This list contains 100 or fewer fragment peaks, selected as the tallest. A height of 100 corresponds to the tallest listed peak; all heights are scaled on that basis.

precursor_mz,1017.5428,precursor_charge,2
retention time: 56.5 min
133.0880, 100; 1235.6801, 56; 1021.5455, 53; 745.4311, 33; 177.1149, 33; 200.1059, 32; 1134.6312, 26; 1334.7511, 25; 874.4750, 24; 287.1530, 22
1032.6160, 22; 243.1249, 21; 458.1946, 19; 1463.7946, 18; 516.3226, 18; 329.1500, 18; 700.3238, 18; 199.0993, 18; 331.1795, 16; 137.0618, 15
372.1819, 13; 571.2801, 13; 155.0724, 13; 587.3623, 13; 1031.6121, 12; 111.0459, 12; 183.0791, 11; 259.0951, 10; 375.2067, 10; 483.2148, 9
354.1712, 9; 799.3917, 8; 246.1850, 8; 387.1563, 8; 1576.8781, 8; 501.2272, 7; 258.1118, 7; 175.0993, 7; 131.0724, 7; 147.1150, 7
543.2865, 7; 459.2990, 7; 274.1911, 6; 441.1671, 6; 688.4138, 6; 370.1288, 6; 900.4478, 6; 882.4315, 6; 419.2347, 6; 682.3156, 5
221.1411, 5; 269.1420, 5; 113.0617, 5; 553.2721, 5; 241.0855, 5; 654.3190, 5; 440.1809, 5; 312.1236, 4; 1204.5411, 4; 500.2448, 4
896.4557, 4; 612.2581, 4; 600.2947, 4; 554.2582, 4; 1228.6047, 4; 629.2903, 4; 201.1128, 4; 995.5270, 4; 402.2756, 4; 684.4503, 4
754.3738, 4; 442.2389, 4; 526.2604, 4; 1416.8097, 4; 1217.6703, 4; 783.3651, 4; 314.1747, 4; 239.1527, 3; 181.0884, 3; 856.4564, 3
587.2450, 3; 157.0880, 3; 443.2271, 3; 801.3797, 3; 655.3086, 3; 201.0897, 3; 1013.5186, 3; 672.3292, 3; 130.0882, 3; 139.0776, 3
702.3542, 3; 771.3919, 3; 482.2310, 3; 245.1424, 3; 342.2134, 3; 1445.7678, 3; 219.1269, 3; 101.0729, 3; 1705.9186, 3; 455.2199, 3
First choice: AQEELEVTLFEGTAGGGVVK
Match confidence: high
Modified residues: none; Theoretical neutral mass: 2033.0317 Da; Backbone bonds with an ion: 17 of 19; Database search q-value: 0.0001; From protein: Nucleoid-associated protein BTBSAS_60042 (yaaK, A0A1D2KFA5); Protein positions: 24-43; Species: Brochothrix thermosphacta; Residues the ladder does not order: A1-Q2, G17-V18
Explained peaks:
1235.6801 y13
1021.5455 y11
745.4311 y9
200.1059 b2
1134.6312 y12
1334.7511 y14
874.4750 y10
458.1946 b4
1463.7946 y15
516.3226 y6
329.1500 b3
700.3238 b6
372.1819 internal EEL
571.2801 b5
587.3623 y7
183.0791 b2-NH3
259.0951 internal EE
354.1712 internal EEL-H2O
799.3917 b7
246.1850 y2
387.1563 internal QEE
1576.8781 y16
501.2272 internal EELE
258.1118 internal QE
147.1150 y1
543.2865 a5
459.2990 y5
441.1671 b4-NH3
688.4138 y8
900.4478 b8
882.4315 b8-H2O
682.3156 b6-H2O
553.2721 b5-H2O
241.0855 internal EE-H2O
440.1809 b4-H2O
312.1236 b3-NH3
500.2448 internal QEEL
554.2582 b5-NH3
995.5270 b9-H2O
402.2756 y4
1217.6703 y13-H2O
856.4564 y10-H2O
672.3292 a6
130.0882 y1-NH3
101.0729 imm. Q
1705.9186 y17

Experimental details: The proteins had been digested by trypsin. Which instrument and fragmentation? Q Exactive HF-X and HCD.